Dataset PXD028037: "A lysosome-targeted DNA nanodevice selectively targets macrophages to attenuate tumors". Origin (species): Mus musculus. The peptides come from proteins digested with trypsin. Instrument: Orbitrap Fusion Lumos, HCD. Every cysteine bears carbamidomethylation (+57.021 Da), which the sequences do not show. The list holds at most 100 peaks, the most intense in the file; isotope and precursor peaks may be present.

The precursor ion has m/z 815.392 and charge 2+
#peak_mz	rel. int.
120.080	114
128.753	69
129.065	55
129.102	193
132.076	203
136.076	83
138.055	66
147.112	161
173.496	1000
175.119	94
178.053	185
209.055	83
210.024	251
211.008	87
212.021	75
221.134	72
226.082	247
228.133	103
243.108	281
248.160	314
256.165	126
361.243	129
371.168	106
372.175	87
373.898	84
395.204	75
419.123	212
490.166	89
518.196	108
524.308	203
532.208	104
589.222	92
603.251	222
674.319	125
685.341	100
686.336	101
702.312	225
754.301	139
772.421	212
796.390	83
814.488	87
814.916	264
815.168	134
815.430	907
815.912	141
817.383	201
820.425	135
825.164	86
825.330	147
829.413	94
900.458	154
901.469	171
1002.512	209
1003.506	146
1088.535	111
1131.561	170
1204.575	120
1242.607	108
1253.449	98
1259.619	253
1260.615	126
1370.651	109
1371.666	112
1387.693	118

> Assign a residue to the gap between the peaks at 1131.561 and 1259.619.
The residue mass of glutamine (Q) is 128.059, which matches the gap of 128.058.

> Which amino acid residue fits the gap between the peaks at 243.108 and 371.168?
Here the gap is 128.060, a match for glutamine (Q) with its residue mass of 128.059.

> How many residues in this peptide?
Residue count: 13.

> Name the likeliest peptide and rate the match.
NQQQETETFYITK, 99%

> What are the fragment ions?
immonium F	120.080
y1-H2O	129.102
immonium Y	136.076
y1	147.112
b2-NH3	226.082
b2	243.108
y2	248.160
y3	361.243
b3	371.168
y4	524.308
y11-H2O^2+	685.341
y6	772.421
y7	901.469
y8	1002.512
y9	1131.561
y10-NH3	1242.607
y10	1259.619
y10 M+1	1260.615
y11-NH3	1370.651
y11-NH3 M+1	1371.666
y11	1387.693

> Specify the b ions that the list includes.
b2 and b3.